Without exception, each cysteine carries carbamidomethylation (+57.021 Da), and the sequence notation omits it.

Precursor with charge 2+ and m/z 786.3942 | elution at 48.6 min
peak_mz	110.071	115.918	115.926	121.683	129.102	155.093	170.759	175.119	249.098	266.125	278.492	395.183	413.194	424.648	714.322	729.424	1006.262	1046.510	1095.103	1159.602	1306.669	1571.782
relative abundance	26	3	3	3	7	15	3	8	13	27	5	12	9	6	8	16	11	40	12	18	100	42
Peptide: HQFISDDLLEQAR (0.90)
PTMs: none
Molecular formula: C68H106N20O23
Mass error: -0.1 ppm
Explained intensity: 81%
Backbone bonds with an ion: 5 of 12
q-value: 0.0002
Source protein: Proteasome subunit alpha type (PRE10, A0A1D8PQW1)
Residues: 227-239
Organism: Candida albicans
Order not fixed by the main ion series: H1-Q2, S5-D7, L8-A12
Identified fragments: 1306.669 is y11, 1571.782 is prec, 1046.510 is y9, 266.125 is b2, 110.071 is immonium H, 1159.602 is y10, 729.424 is y6, 249.098 is b2-NH3, 395.183 is b3-H2O, 413.194 is b3, 175.119 is y1

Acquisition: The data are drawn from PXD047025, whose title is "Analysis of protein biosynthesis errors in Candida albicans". Organism of origin: Candida albicans. The study develops mass spectrometry and bioinformatics pipelines to detect low-level amino acid misincorporation across the Candida albicans proteome. It compares a wild-type strain with an engineered strain that misincorporates leucine at high levels at CUG codons. Each lysate was split into 8 gel fractions, and the fractions were reinjected using exclusion lists. Conditions of this sample: strain: T0; genotype: wild type; material: cells; medium: YPD; time: exponential phase (OD 1.0-1.5). The digesting enzyme was trypsin. Measured on Q Exactive.